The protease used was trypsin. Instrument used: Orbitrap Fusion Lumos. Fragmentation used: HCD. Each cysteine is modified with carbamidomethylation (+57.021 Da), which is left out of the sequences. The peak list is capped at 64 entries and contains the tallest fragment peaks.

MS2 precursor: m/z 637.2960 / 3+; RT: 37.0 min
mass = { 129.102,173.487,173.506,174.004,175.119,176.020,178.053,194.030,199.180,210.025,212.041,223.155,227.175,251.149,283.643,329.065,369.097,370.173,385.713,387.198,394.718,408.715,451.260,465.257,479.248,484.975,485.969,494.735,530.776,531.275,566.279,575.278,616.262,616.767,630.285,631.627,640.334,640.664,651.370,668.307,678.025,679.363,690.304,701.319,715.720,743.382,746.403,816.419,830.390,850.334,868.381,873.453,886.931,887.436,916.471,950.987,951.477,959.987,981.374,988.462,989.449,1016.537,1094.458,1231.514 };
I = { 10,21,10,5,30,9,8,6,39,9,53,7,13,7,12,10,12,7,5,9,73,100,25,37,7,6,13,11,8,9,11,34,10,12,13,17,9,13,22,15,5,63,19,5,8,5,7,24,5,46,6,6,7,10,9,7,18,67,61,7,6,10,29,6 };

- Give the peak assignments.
    408.715 b7^2+
  679.363 b6
  981.374 y8
  850.334 y7
  465.257 b8^2+
  575.278 y5
  175.119 y1
  1094.458 y9
  816.419 b7
  651.370 a6
  690.304 y6
  668.307 b11^2+
  283.643 b5^2+
  616.767 y10^2+ M+1
  566.279 b5
  616.262 y10^2+
  531.275 b9^2+ M+1
  387.198 y3
  530.776 b9^2+
  251.149 internal-LH
  370.173 y3-17
  223.155 internal-LH-28
  479.248 b4
  1231.514 y10
  868.381 b15^2+

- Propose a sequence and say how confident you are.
  RGQHSLHLMCDSTPDR, 99%

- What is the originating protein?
  Integrin alpha-X (Itgax, Q9QXH4), residues 849 to 864.